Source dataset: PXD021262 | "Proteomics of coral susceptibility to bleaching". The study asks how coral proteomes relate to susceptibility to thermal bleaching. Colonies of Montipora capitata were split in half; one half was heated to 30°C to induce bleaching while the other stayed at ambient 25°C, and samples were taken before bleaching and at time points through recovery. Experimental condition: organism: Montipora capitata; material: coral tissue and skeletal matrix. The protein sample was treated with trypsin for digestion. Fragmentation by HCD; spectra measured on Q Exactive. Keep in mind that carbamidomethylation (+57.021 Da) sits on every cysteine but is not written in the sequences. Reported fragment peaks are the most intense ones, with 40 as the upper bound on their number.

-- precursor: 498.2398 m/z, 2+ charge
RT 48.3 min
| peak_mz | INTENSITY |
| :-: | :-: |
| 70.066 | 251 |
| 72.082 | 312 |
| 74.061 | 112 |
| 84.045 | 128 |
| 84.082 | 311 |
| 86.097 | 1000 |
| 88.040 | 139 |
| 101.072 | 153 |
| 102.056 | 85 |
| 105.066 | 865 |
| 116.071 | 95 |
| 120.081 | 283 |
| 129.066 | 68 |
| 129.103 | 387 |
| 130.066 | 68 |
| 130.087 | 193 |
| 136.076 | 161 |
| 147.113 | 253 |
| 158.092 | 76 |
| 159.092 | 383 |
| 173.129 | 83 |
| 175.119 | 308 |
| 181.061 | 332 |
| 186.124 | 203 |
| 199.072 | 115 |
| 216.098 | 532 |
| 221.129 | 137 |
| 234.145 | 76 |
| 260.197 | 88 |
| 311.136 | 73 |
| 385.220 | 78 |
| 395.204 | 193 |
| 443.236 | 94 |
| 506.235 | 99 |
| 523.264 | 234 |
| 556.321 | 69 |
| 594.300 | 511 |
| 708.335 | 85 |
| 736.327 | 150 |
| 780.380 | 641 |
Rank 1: SQWAQGYR
Conf.: 99%
Close rivals: nothing close
Chemical formula: C44H62N14O13
Calculated monoisotopic mass: 994.4621 Da
Bond coverage: 5 of 7
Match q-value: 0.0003
Observed mass: 994.465 Da
Residues the ladder does not order: S1-Q2, G6-Y7
Fragment matches:
780.380 → y6
216.098 → b2
594.300 → y5
159.092 → immonium W
175.119 → y1
523.264 → y4
395.204 → y3
136.076 → immonium Y
101.072 → immonium Q
84.045 → immonium Q-NH3
199.072 → b2-NH3
506.235 → y4-NH3
158.092 → y1-NH3